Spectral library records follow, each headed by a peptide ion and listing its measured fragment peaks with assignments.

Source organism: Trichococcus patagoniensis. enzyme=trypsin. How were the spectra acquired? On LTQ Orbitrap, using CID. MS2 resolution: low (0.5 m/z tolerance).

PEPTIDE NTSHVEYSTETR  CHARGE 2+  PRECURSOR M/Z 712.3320
BEGIN PEAKS
1335.4(3)
1277.1(4)
1248.9(5)
1231.3(4)
1209.7(6)
1208.1(5)
1181.3(29)
1149.5(4) = b10 M+1
1148.5(12) = b10
1131.4(5) = b10-NH3
1130.0(9)
1121.3(11) = y9
1083.6(4)
1082.3(100)
1028.3(3)
1026.2(12)
1025.3(7)
1022.0(3)
1014.3(3)
1001.5(3)
985.6(3) = y8 M+1
984.6(29) = y8
984.0(12)
950.9(9)
934.2(4)
921.1(3)
918.3(8) = b8
912.2(6)
911.4(9)
904.8(3)
902.4(4)
900.0(3)
886.5(6) = y7 M+1
885.4(73) = y7
867.0(7)
862.6(8)
862.0(16)
831.2(8) = b7
812.9(2)
809.2(4)
804.4(3)
789.3(7)
756.4(15) = y6
749.1(14)
725.1(4)
704.4(9)
703.7(70)
703.1(15) = precursor-H2O^2+
697.8(5)
695.3(35)
694.5(53)
693.6(6)
686.9(5)
686.0(6)
685.2(4)
677.1(6)
675.3(6)
672.8(7)
668.4(8)
667.6(10)
659.8(4)
656.3(4)
655.4(11) = y11^2+
653.6(3)
651.4(6)
650.0(2)
645.7(5)
635.2(3)
630.2(7)
607.1(5)
605.6(3)
604.8(24) = y10^2+
601.1(6)
597.4(4)
595.9(5)
593.3(7) = y5
581.2(4)
562.7(2)
562.1(9)
561.2(20) = y9^2+
548.1(4)
539.1(34) = b5
521.9(7)
517.9(3)
511.2(6) = a5
506.1(3) = y4
494.1(3)
475.6(2)
468.1(2)
457.0(5)
456.2(24)
441.1(5)
439.9(11) = b4
422.2(8) = b4-H2O
404.0(3)
393.9(3)
342.2(10)
324.2(11)
276.3(8) = y2
275.6(5)
END PEAKS
Certainty: very strong, 99%